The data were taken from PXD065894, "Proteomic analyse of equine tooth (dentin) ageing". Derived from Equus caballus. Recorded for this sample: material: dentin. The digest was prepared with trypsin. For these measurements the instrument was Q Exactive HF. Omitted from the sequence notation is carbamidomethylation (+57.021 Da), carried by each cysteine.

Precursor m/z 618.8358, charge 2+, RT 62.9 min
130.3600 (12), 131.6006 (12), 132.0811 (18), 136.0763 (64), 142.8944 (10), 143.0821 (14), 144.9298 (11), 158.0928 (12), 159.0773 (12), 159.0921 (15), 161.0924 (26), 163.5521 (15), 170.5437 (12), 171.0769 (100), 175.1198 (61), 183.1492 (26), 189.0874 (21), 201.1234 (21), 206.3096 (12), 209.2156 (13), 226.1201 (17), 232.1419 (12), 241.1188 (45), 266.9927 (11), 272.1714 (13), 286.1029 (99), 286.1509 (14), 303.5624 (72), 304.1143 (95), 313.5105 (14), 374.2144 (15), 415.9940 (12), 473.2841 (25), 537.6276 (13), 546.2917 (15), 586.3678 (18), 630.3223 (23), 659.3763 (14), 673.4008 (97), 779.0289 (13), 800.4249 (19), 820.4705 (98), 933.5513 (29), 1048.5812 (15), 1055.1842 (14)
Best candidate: STDLFSLVAQR [high, 99%]
Mods: none | Monoisotopic mass: 1235.6510 Da | Mass error: +4.9 ppm | Bond coverage: 8 of 10 | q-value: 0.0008 | Protein match: Serpin family F member 2 (SERPINF2, A0A9L0TER8) | Taxon: Equus caballus | Residues whose order the peaks leave open: S1-T2, A9-Q10
Identified fragments:
158.0928 → y1-NH3
161.0924 → a2
171.0769 → b2-H2O
175.1198 → y1
189.0874 → b2
201.1234 → int SL
286.1029 → b3-H2O
286.1509 → y2-NH3
304.1143 → b3
374.2144 → y3
473.2841 → y4
586.3678 → y5
673.4008 → y6
820.4705 → y7
933.5513 → y8
1048.5812 → y9